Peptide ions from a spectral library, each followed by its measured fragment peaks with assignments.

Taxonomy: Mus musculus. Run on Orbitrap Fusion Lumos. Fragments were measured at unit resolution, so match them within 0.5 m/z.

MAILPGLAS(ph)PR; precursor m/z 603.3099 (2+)
129.11	14	?
130.12	11	?
136.07	74	?
143.10	8	?
147.13	11	?
157.01	8	y1-H2O
175.07	31	y1 or a2
183.13	9	?
185.05	11	b2-H2O
186.14	9	?
187.05	9	?
197.17	11	?
199.15	12	?
200.10	9	?
203.12	68	b2
204.12	12	?
213.08	11	?
214.09	9	?
219.16	8	?
227.15	8	?
228.19	11	?
231.16	13	?
243.14	9	?
244.11	8	?
245.17	8	?
249.08	16	?
259.09	10	?
261.07	11	?
271.14	12	?
272.14	48	y2
273.06	7	?
277.08	17	?
298.13	10	b3-H2O
312.09	10	y5^2
316.15	52	b3
317.11	16	?
327.17	11	?
329.14	9	?
330.17	12	?
340.25	13	?
341.14	9	?
348.07	8	?
357.05	12	?
358.20	13	?
370.20	9	?
376.21	8	?
389.31	18	y7^2
409.93	9	?
427.24	8	?
428.07	14	?
429.17	9	?
474.25	8	?
505.41	8	?
508.19	8	b5-H2O
582.35	11	y6-H3PO4
585.23	9	?
660.37	14	?
679.42	100	y7-H3PO4
680.42	56	?
697.32	15	?
777.36	17	y7
778.37	13	?
792.48	7	y8-H3PO4
793.49	8	?
Match probability: 0.99